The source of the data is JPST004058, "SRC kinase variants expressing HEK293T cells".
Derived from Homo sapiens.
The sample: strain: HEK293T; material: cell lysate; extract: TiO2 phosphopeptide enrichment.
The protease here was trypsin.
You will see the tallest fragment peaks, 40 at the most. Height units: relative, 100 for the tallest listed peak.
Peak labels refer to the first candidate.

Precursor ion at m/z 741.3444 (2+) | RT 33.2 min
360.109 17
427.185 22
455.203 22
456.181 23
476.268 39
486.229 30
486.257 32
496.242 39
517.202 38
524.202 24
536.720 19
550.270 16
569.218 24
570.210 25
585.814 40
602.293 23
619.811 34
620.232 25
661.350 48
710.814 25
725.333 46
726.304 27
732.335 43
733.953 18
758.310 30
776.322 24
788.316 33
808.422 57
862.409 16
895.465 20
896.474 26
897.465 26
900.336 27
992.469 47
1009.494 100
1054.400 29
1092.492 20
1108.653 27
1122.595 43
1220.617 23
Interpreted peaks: 476.27 y4; 661.35 y6; 808.42 y7; 895.47 y8; 1009.49 y9; 1122.60 y10; 360.11 b3; 992.47 y9-NH3; 496.24 y9-H2O^2; 569.22 b5-H2O; 570.21 b5-NH3; 732.34 prec-H2O^2
Proposed peptide: EDDLNSFNATDLK
P(correct): 0.99
PTMs: none
Error: +4.1 ppm
Bonds covered: 6 of 12
Protein match: Leukotriene A-4 hydrolase (LTA4H, P09960)
Organism: Homo sapiens